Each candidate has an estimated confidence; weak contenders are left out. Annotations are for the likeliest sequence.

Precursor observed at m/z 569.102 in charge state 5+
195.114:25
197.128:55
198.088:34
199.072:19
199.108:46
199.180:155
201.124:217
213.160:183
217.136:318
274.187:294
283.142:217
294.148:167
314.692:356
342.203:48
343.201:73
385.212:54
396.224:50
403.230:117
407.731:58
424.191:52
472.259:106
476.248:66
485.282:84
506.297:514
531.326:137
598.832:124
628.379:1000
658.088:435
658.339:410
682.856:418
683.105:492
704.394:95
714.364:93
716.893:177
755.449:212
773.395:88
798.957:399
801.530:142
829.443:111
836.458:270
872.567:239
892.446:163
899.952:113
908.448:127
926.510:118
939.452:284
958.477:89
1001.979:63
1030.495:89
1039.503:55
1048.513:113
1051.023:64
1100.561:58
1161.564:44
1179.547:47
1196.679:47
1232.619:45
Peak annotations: y2 +VR = 274.187; y3 +E = 403.230; y4 +K = 531.326; y5 +P = 628.379; y5²⁺ = 314.692; y6²⁺ +W = 407.731; b2 +IV = 213.160
Suggested sequence: IVDQIRPDRQTLM[Oxidation]WSATWPKEVR 90%
Formula: C126H201N37O36S
Calculated monoisotopic mass: 2840.4756 Da
Backbone bonds with an ion: 6 of 22
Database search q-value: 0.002

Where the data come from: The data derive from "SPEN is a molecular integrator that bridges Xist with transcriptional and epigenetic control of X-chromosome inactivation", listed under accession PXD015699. The sample is from Mus musculus. The study asks how the Xist-binding protein SPEN mediates gene silencing during X-chromosome loss of activity in mouse embryos and embryonic stem cells. Proteomics after GFP-trap pull-down from nuclear extracts was used to identify protein partners of SPEN's SPOC domain. Recorded for this sample: material: nuclear extract; extract: GFP-trap immunoprecipitate. Enzyme used for proteolysis: trypsin. Which instrument and fragmentation? Q Exactive HF-X and HCD.